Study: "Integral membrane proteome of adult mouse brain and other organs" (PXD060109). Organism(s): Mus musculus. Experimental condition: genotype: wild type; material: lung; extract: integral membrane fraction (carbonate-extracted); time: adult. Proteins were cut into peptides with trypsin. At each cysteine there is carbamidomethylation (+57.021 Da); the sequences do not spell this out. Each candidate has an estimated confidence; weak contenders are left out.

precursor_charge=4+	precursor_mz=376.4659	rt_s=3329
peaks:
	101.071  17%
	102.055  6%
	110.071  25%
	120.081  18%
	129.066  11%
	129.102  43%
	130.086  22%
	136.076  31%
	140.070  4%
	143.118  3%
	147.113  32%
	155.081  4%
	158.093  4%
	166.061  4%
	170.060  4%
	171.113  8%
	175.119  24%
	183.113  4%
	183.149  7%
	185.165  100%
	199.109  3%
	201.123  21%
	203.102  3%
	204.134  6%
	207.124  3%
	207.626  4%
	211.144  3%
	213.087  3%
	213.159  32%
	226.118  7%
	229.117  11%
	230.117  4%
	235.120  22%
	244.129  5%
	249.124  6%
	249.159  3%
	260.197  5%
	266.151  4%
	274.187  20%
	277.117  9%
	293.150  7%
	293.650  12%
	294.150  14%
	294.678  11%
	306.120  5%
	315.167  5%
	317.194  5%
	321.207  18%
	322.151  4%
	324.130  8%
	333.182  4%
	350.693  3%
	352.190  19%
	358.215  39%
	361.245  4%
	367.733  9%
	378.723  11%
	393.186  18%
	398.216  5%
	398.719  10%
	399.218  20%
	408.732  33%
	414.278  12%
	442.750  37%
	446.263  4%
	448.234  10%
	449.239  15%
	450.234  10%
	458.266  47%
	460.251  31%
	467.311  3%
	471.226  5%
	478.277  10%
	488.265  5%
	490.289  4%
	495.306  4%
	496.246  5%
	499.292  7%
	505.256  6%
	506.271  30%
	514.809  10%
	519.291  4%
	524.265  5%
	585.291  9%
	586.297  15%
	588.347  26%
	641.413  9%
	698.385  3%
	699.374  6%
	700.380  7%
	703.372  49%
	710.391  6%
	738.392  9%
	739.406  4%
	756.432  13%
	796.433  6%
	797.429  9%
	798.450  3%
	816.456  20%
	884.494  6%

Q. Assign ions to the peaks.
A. y1 +K = 147.113; y2 +L = 260.197; y6 = 641.413; y6++ = 321.207; y7 +D = 756.432; y7++ = 378.723; y9 +GA = 884.494; y9++ = 442.750; y10++ +L = 499.292; b2 +PH = 235.120; b3 +S = 322.151; b4 +A = 393.186; b5 +L = 506.271; y1-H2O = 129.102; y1-NH3 = 130.086; y7-NH3 = 739.406; y10-H2O++ = 490.289; b5-H2O = 488.265; a2 = 207.124; a5 = 478.277; imm. H = 110.071

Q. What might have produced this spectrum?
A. PHSALLGADARPGLK
Conf.: high, 99%

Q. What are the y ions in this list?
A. y1, y2, y6, y7, y9 and y10.

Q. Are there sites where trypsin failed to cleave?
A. The peptide contains none.

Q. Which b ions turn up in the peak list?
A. b2, b3, b4 and b5.

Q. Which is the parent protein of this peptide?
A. LEM domain-containing protein 2 (Lemd2, Q6DVA0), residues 180 to 194.